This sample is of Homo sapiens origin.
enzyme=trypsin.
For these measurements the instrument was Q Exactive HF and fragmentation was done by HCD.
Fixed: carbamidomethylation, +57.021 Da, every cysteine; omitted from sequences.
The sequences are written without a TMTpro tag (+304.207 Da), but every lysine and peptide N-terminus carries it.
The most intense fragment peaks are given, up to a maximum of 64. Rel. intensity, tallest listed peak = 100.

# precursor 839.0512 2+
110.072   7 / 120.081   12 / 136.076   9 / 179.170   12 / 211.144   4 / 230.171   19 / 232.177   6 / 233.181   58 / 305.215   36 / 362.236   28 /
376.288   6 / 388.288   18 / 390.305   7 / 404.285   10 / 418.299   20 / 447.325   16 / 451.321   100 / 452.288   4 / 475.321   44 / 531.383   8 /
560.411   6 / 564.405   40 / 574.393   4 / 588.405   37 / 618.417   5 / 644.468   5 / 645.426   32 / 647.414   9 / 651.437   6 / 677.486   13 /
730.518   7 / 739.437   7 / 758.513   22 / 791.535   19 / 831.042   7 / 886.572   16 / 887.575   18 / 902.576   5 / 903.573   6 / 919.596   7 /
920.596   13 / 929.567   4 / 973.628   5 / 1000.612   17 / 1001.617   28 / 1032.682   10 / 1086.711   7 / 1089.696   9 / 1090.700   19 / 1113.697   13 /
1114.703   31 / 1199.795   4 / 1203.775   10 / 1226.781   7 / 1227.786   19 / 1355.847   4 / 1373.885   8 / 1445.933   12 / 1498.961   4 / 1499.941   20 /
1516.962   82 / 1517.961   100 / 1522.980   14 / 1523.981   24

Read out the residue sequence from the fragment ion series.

Neutral precursor mass: 1676.088 Da, from m/z 839.0512 at charge 2+.

The y ladder begins at 19.018 (water plus a proton) and is read from the C-terminus:
y1 451.321: +432.303 = K(+304.21)
y2 564.405: +113.084 = L/I
y3 677.486: +113.081 = L/I
y4 791.535: +114.049 = N
y5 919.596: +128.061 = Q
y6 1032.682: +113.086 = L/I
y7 1089.696: +57.014 = G
Going from the last y ion to the whole peptide (MH+): 587.40 = a gap (residues unknown)

The b series goes from the N-terminus, and its starting value is a proton (1.007):
b1 362.236: +361.229 = G with the terminal +304.21
b2 475.321: +113.085 = L/I
b3 588.405: +113.084 = L/I
b4 645.426: +57.021 = G
b5 758.513: +113.087 = L/I
b6 886.572: +128.059 = Q
b7 1000.612: +114.040 = N
b8 1113.697: +113.085 = L/I
b9 1226.781: +113.084 = L/I
Final b -> MH+ less water: 432.30 = K(+304.21)

The peptide matched here is GLLGLQNLLK; its mass is calculated as 1676.085 Da. The mass differences alone cannot distinguish L from I.

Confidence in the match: 0.99
Ions assigned: 451.321 = y1 | 475.321 = b2 | 564.405 = y2 | 588.405 = b3 | 305.215 = intact tag | 645.426 = b4 | 362.236 = b1 | 758.513 = b5 | 791.535 = y4 | 887.575 = b6 13C | 1000.612 = b7 | 886.572 = b6 | 447.325 = a2 | 677.486 = y3 | 1113.697 = b8 | 1032.682 = y6 | 1089.696 = y7 | 730.518 = a5 | 919.596 = y5 | 1226.781 = b9 | 560.411 = a3